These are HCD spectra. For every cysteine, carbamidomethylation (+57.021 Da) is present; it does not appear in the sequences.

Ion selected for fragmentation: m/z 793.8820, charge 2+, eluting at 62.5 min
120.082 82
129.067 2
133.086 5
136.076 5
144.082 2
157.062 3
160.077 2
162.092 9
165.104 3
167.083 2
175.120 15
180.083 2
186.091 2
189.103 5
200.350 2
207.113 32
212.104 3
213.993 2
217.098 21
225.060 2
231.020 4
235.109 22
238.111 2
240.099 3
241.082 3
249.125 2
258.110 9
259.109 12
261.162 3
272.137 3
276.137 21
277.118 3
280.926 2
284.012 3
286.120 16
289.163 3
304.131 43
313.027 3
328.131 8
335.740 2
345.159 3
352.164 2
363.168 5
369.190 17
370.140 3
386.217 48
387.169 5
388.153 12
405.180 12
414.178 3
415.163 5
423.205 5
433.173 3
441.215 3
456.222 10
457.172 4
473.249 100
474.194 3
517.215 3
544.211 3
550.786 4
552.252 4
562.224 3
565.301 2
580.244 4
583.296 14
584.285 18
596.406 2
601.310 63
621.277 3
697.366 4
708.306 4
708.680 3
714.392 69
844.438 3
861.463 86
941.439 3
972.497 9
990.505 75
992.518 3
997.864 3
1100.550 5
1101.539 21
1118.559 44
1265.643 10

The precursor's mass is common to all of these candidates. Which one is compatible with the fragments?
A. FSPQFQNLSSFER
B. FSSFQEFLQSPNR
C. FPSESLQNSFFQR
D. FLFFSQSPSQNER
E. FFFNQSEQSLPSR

B - FSSFQEFLQSPNR.

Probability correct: 90%
Annotation:
473.249  y4
861.463  y7
120.082  F immonium
990.505  y8
714.392  y6
601.310  y5
386.217  y3
1118.559  y9
304.131  b3-H2O
207.113  a2
235.109  b2
1101.539  y9-NH3
217.098  b2-H2O
276.137  internal FQ
584.285  y5-NH3
369.190  y3-NH3
175.120  y1
583.296  y5-H2O
259.109  internal EF-H2O
405.180  internal FQE
1265.643  y10
456.222  y4-NH3
258.110  internal QE
972.497  y8-H2O
387.169  internal FQE-H2O
1100.550  y9-H2O
363.168  internal SFQ
708.306  b6-H2O
697.366  y6-NH3
580.244  b5-NH3
552.252  internal FQEF
550.786  y9-H2O 2+
345.159  internal SFQ-H2O
844.438  y7-NH3
272.137  y2-NH3
212.104  internal PN
289.163  y2
261.162  internal FL
240.099  internal QE-H2O
277.118  internal EF
249.125  internal EF-CO